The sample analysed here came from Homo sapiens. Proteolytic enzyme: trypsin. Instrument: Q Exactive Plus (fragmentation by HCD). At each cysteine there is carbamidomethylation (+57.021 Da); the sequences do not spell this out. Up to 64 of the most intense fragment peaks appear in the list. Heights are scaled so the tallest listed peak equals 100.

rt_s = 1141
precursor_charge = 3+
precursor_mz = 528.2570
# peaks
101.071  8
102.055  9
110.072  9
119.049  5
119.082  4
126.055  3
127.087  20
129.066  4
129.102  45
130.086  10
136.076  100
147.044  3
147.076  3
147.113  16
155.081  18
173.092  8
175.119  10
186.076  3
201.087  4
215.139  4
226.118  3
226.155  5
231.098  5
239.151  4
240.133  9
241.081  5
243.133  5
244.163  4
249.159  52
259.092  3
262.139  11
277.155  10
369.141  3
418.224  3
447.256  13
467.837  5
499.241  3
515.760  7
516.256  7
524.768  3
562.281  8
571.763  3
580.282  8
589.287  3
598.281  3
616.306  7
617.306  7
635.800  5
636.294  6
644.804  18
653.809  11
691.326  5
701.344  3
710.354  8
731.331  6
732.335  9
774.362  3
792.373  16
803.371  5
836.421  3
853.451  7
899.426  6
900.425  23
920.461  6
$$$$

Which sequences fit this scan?
- YLEEQKTEN[+0.9840]GKDK, probability 99%

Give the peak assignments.
101.071: immonium Q, 102.055: immonium E, 129.102: y1-H2O, 130.086: y1-NH3, 136.076: immonium Y, 147.113: y1, 215.139: LE-CO internal, 231.098: TE internal, 241.081: EE-H2O internal, 243.133: LE internal, 249.159: a2, 259.092: EE internal, 262.139: y2, 277.155: b2, 447.256: y4, 515.760: y9-H2O++, 516.256: y9-NH3++, 524.768: y9++, 562.281: y5, 580.282: y10-H2O++, 589.287: y10++, 644.804: y11-H2O++, 653.809: y11++, 691.326: y6, 701.344: y12-H2O++, 710.354: y12++, 774.362: b6-NH3, 792.373: y7, 920.461: y8

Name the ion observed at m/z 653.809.
m/z 653.809 is identified as y11++, representing the last 11 residues (EEQKTENGKDK), charge 2+.